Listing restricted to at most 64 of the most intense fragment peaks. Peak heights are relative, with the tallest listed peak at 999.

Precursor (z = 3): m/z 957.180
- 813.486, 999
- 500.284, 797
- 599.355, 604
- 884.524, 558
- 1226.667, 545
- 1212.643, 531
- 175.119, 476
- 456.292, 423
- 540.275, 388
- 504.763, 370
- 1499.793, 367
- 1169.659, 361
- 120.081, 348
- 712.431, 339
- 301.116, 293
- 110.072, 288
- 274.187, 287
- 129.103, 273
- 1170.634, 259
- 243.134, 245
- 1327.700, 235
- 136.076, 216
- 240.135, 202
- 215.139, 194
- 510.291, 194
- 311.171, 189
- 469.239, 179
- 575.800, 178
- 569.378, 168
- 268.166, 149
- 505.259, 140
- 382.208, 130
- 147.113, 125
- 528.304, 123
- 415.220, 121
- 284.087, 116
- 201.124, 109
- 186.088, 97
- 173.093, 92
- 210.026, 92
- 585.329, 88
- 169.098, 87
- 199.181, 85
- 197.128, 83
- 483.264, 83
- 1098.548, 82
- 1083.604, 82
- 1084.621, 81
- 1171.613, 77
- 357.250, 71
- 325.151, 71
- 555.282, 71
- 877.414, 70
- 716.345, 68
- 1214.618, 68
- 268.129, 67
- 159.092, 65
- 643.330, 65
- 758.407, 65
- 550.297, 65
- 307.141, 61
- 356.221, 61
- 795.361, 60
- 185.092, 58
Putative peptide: ATLELLSAAYHSVSVTGPSTATIVPEVR
Confidence in the match: secure
Formula: C127H209N33O42 | Backbone bonds with an ion: 13 of 27 | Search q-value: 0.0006 | Protein's organism: Trypanosoma brucei | Stretches of unproven order: A1-T2, L3-E4, L6-H11, S12-T16, P18-T20, P25-E26
Interpreted peaks:
813.486 y7
500.284 y4
599.355 y5
884.524 y8
1226.667 y12
175.119 y1
1169.659 y11
712.431 y6
110.072 imm(H)
274.187 y2
1170.634 b11
243.134 internal LE
136.076 imm(Y)
215.139 internal TL
510.291 b5-H2O
268.166 b3-H2O
528.304 b5
415.220 b4
201.124 internal LS
173.093 b2
585.329 y11++
197.128 internal VP
483.264 y4-NH3
1171.613 y23++
356.221 internal LEL
185.092 internal PS

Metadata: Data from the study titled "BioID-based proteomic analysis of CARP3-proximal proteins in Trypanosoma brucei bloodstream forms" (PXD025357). Sample species: Trypanosoma brucei. Recorded for this sample: material: cells; time: bloodstream form. Proteins were digested with trypsin. The instrument in this experiment was Q Exactive. Where isotope peaks gave a fragment's charge, it was converted to its singly charged m/z.